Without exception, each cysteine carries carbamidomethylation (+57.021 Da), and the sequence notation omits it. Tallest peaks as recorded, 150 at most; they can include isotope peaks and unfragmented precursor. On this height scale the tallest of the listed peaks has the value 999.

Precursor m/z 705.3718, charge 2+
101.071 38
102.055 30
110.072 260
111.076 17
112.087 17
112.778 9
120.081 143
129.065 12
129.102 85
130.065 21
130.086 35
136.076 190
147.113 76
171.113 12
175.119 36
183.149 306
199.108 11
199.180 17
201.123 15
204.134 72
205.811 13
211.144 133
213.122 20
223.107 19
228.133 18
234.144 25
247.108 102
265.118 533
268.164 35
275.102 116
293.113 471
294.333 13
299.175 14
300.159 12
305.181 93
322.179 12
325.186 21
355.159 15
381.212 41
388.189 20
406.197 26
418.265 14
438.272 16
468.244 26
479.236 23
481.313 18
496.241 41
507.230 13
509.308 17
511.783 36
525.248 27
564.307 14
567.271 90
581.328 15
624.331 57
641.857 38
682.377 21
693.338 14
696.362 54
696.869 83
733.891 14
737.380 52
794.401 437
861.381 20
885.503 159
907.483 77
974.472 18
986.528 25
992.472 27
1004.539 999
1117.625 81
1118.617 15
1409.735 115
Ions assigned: a(1) at 102.06 | immonium F at 120.08 | y(1)-H2O at 129.10 | y(1)-NH3 at 130.09 | immonium Y at 136.08 | y(1) at 147.11 | int. IG at 171.11 | int. LP-CO at 183.15 | int. LP at 211.14 | int. IGG at 228.13 | y(2) at 234.14 | a(2) at 265.12 | int. PIG at 268.16 | b(2)-H2O at 275.10 | b(2) at 293.11 | int. PIGG at 325.19 | y(3) at 381.21 | b(3)-H2O at 388.19 | b(3) at 406.20 | int. PIGGL at 438.27 | y(4) at 496.24 | int. PIGGLA at 509.31 | y(5) at 567.27 | prec-H2O 2+ at 696.36 | prec-H2O 2+ M+1 at 696.87 | y(7) at 737.38 | y(8) at 794.40 | y(9) at 907.48 | y(10)-H2O at 986.53 | y(10) at 1004.54 | y(11) at 1117.63 | prec at 1409.74
Call: EYLPIGGLADFSK (99%)
Modified residues: none
Chemical formula: C66H100N14O20
Precursor mass error: +3.7 ppm
Share of listed intensity explained: 76%
Cleavages seen: 10 of 12
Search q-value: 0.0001

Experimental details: This one is from Danio rerio. Proteins were proteolysed with trypsin. MS instrument: Q Exactive. These are deconvoluted peaks, so an ion of higher charge, the precursor included, can appear at its 1+ m/z.